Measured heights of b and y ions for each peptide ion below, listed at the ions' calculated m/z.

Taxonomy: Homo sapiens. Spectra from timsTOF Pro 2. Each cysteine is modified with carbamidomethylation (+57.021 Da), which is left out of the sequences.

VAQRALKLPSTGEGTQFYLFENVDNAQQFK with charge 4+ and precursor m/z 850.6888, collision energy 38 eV
(368.193,100.0) [y6^2] (850.405,99.3) [y7]
(819.452,94.2) [b16^2] (422.240,89.9) [y3]
(880.573,85.6) [b8] (1031.060,80.6) [b19^2]
(1104.594,79.8) [b20^2] (440.790,79.2) [b8^2]
(892.986,79.2) [b17^2] (532.262,77.0) [y9^2]
(1226.137,75.5) [b22^2] (755.423,73.4) [b15^2]
(294.181,72.7) [y2] (974.518,72.7) [b18^2]
(670.318,69.8) [y11^2] (1275.671,64.0) [b23^2]
(639.394,63.3) [b6] (767.489,58.3) [b7]
(735.378,54.7) [y6] (1089.510,54.7) [y18^2]
(1063.517,54.0) [y9] (949.474,48.9) [y8]
(996.479,46.0) [y16^2] (676.388,45.3) [b13^2]
(621.336,39.6) [y5] (1165.705,38.8) [b11]
(1339.628,35.3) [y11] (475.241,29.5) [y8^2]
(550.298,20.9) [y4] (1192.559,15.1) [y10]
(1452.712,15.1) [y12]

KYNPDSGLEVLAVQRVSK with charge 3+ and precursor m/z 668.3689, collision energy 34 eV
(716.441,100.0) [y6] (1103.537,93.9) [b10]
(394.243,84.5) [y7^2] (500.319,82.9) [y9^2]
(938.002,74.0) [y17^2] (885.481,69.0) [b16^2]
(438.217,64.1) [b8^2] (552.272,63.5) [b10^2]
(856.471,61.9) [y16^2] (787.478,61.3) [y7]
(799.449,59.1) [y15^2] (617.373,57.5) [y5]
(608.814,53.6) [b11^2] (1004.468,47.0) [b9]
(762.342,45.8) [b7] (292.166,35.9) [b2]
(406.208,35.4) [b3] (999.631,33.7) [y9]
(705.320,33.2) [b6] (900.562,26.0) [y8]
(1128.674,26.0) [y10] (1287.658,24.3) [b12]
(489.314,22.7) [y4] (875.426,19.9) [b8]

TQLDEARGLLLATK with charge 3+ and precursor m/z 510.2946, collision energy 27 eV
(650.385,100.0) [y12^2] (536.330,35.6) [y10^2]
(329.729,33.5) [y6^2] (593.843,28.0) [y11^2]
(458.225,27.1) [b4] (230.114,26.5) [b2]
(471.808,20.4) [y9^2] (545.366,19.4) [y5]
(319.198,19.0) [y3] (432.282,18.5) [y4]
(248.160,14.7) [y2] (715.471,9.9) [y7]
(871.427,9.9) [b8] (714.414,4.0) [y13^2]